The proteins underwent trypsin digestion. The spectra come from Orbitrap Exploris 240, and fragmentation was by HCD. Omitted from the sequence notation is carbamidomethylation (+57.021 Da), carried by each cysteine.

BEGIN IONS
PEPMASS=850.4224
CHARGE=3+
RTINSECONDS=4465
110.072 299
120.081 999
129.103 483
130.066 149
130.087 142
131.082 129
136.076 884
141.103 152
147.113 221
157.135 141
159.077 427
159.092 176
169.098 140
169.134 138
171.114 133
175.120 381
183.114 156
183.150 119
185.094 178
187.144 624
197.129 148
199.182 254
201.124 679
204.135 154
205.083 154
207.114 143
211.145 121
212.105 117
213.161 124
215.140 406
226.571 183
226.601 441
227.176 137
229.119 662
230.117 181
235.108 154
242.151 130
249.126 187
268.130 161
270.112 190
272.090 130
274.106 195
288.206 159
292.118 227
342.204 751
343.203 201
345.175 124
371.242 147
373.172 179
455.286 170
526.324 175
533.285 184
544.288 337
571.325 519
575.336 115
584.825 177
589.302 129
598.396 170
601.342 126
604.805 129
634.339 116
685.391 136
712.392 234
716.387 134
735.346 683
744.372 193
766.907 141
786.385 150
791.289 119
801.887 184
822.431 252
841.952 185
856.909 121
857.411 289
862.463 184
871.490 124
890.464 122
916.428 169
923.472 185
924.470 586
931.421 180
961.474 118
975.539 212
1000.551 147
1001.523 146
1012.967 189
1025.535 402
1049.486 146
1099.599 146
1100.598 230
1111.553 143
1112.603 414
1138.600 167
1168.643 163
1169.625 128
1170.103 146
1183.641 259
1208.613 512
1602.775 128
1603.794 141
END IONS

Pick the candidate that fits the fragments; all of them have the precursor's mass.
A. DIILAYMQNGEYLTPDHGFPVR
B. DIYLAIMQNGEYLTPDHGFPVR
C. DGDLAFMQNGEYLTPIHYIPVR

The peptide is DIILAYMQNGEYLTPDHGFPVR (A). Number of matched b and y ions: 12 for A, 9 for B and 2 for C.

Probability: 0.99
Annotation: 120.081 [imm. F], 136.076 [imm. Y], 342.204 [b3], 201.124 [a2], 229.119 [b2], 924.470 [y8], 1208.613 [y21-H2O^2], 1025.535 [y9], 175.120 [y1], 110.072 [imm. H], 712.392 [y6], 744.372 [y13^2], 526.324 [b5], 455.286 [b4], 1138.600 [y10], 371.242 [y3], 856.909 [y15-NH3^2], 575.336 [y5]